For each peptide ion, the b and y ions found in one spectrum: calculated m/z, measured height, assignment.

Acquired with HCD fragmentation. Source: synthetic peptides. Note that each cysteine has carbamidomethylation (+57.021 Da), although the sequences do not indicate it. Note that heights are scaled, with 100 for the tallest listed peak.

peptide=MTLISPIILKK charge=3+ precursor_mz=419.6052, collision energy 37
147.113 : 39 (y1)
233.095 : 36 (b2)
251.192 : 3 (y4^2)
275.208 : 100 (y2)
307.734 : 1 (y5^2)
346.180 : 18 (b3)
356.260 : 39 (y6^2)
388.292 : 79 (y3)
399.776 : 11 (y7^2)
459.264 : 7 (b4)
501.376 : 88 (y4)
546.296 : 8 (b5)
614.460 : 24 (y5)
643.348 : 2 (b6)
711.513 : 42 (y6)
798.545 : 46 (y7)
911.629 : 15 (y8)

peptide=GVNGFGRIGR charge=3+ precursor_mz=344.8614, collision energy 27
157.097 : 6 (b2)
175.119 : 13 (y1)
232.140 : 3 (y2)
279.677 : 4 (y5^2)
345.224 : 40 (y3)
353.211 : 2 (y6^2)
381.722 : 20 (y7^2)
429.733 : 3 (b9^2)
438.744 : 100 (y8^2)

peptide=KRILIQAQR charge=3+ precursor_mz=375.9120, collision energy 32
175.119 : 75 (y1)
199.647 : 5 (b3^2)
256.189 : 9 (b4^2)
285.203 : 14 (b2)
303.178 : 21 (y2)
312.731 : 3 (b5^2)
374.215 : 95 (y3)
398.287 : 16 (b3)
499.317 : 8 (y8^2)
502.273 : 100 (y4)
511.371 : 60 (b4)
615.357 : 17 (y5)
624.456 : 12 (b5)

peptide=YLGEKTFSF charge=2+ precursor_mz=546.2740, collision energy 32
166.086 : 38 (y1)
253.118 : 24 (y2)
277.155 : 26 (b2)
315.168 : 13 (y5^2)
334.176 : 4 (b3)
400.187 : 1 (y3)
463.219 : 2 (b4)
464.742 : 2 (y8^2)
501.234 : 3 (y4)
591.314 : 2 (b5)
629.329 : 19 (y5)
692.361 : 3 (b6)
758.372 : 4 (y6)
815.393 : 100 (y7)
839.430 : 6 (b7)
926.462 : 6 (b8)
928.477 : 22 (y8)

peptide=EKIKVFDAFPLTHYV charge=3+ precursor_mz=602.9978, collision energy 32
118.086 : 3 (y1)
258.145 : 3 (b2)
281.150 : 9 (y2)
365.200 : 70 (y6^2)
371.229 : 5 (b3)
418.208 : 26 (y3)
430.747 : 1 (b7^2)
438.734 : 7 (y7^2)
466.266 : 3 (b8^2)
499.324 : 2 (b4)
519.256 : 23 (y4)
598.392 : 2 (b5)
632.340 : 17 (y5)
729.393 : 100 (y6)
745.461 : 4 (b6)
860.488 : 4 (b7)
876.461 : 7 (y7)
931.525 : 34 (b8)
947.499 : 3 (y8)
1078.593 : 15 (b9)